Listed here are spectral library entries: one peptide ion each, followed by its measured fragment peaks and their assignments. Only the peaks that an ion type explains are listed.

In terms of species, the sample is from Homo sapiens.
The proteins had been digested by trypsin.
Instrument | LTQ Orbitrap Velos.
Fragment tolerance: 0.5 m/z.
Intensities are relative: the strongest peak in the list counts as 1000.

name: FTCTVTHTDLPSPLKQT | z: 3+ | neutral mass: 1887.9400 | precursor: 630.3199
m/e | Height | ion
249.0 | 62 | b2
376.2 | 26 | y3
385.7 | 266 | y7++
442.2 | 26 | y8++
551.2 | 104 | b10-H2O++
560.3 | 252 | b10++
586.4 | 139 | y5
587.3 | 29 | y5 M+1
608.8 | 56 | b11++
618.5 | 1000 | y11++
652.2 | 86 | b12++
669.5 | 64 | y12++
673.4 | 45 | y6
752.4 | 56 | y7-H2O
753.3 | 30 | y7-H2O M+1
757.3 | 34 | b14++
770.4 | 164 | y7
771.4 | 64 | y7 M+1
811.9 | 152 | y15-H2O++
821.1 | 660 | y15++
885.7 | 267 | b16++
1006.3 | 41 | b9
1119.5 | 268 | b10
1120.4 | 82 | b10 M+1
END
Confidence: 99%

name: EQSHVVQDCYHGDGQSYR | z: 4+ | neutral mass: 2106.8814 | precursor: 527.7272
m/e | Height | ion
240.1 | 43 | b2-H2O
338.1 | 38 | y2
425.2 | 185 | y3
426.1 | 42 | y3 M+1
464.2 | 35 | b4-H2O
476.9 | 272 | y12+++
504.8 | 131 | b9-H2O++
510.1 | 175 | y13+++
541.9 | 119 | y9++
563.2 | 267 | b5-H2O
617.7 | 234 | y16+++
642.0 | 187 | y11-H2O++
650.9 | 859 | y11++
662.3 | 296 | b6-H2O
663.2 | 84 | b6-H2O M+1
714.9 | 1000 | y12++
778.4 | 108 | b14++
END
Confidence: 99%

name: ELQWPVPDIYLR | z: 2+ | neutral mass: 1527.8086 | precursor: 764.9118
m/e | Height | ion
288.1 | 25 | y2
353.1 | 109 | b3-H2O
371.1 | 94 | b3
529.2 | 26 | a4
539.2 | 157 | b4-H2O
557.2 | 130 | b4
564.3 | 30 | y4
579.8 | 114 | y9++
643.9 | 60 | y10++
654.2 | 24 | b5
753.4 | 65 | b6
776.4 | 280 | y6
972.5 | 1000 | y8
973.3 | 46 | y8 M+1
1158.5 | 150 | y9
END
Confidence: 99%

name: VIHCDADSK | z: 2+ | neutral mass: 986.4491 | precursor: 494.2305
m/e | Height | ion
234.0 | 261 | y2
349.2 | 81 | y3
388.1 | 679 | y7++
420.2 | 140 | y4
453.2 | 115 | b4
485.2 | 1000 | prec-H2O++
638.2 | 145 | y6
736.3 | 768 | b7-H2O
737.3 | 301 | b7-H2O M+1
754.3 | 321 | b7
755.4 | 100 | b7 M+1
775.2 | 136 | y7
END
Confidence: 99%